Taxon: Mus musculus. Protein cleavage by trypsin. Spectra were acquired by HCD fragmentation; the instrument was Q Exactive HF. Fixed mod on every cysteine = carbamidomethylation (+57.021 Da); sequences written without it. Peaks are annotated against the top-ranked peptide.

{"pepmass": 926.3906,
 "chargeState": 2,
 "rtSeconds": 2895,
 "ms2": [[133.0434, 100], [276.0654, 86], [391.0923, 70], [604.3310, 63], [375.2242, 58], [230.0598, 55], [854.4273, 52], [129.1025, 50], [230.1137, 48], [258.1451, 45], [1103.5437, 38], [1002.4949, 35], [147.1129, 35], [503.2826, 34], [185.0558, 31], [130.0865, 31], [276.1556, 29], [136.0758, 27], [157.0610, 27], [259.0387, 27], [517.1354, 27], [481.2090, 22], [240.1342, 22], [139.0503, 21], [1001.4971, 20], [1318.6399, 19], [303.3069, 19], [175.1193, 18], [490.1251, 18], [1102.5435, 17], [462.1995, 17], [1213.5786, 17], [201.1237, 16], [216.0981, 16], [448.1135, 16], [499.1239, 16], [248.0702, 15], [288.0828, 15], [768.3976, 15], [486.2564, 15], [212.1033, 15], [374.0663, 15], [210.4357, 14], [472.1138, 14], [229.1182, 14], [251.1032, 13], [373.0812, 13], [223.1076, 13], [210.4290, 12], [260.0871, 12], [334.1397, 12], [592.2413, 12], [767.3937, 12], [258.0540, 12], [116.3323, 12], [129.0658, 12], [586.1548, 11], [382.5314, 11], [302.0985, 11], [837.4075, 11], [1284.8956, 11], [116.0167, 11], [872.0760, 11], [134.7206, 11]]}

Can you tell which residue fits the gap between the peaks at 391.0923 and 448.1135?
The gap comes to 57.0212. The residue that fits is glycine (G), residue mass 57.0215.

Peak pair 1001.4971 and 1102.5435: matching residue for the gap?
Gap: 101.0464 | Match: threonine (T) | Residue mass: 101.0477

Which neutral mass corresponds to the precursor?
The expression (m/z − 1.00728) × 2 evaluates to 1850.767 Da.

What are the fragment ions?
{"147.1129": "y1", "276.1556": "y2", "375.2242": "y3", "503.2826": "y4", "604.3310": "y5", "767.3937": "y6", "854.4273": "y7", "1001.4971": "y8", "1102.5435": "y9", "276.0654": "b2", "391.0923": "b3", "448.1135": "b4", "129.1025": "y1-18", "130.0865": "y1-17", "258.1451": "y2-18", "486.2564": "y4-17", "837.4075": "y7-17", "1213.5786": "y10-17", "258.0540": "b2-18", "373.0812": "b3-18", "517.1354": "b5-18", "133.0434": "a1", "248.0702": "a2", "201.1237": "internal VE-28", "212.1033": "internal QT-18", "216.0981": "internal SQ", "223.1076": "internal SY-28", "229.1182": "internal VE", "230.1137": "internal QT", "251.1032": "internal SY", "260.0871": "internal DGS", "288.0828": "internal DDG", "136.0758": "imm. Y"}

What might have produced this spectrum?
CDDGSSQTFSYTQVEK (confidence 99%)

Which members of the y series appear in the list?
y1, y2, y3, y4, y5, y6, y7, y8 and y9.

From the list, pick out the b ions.
b2, b3 and b4.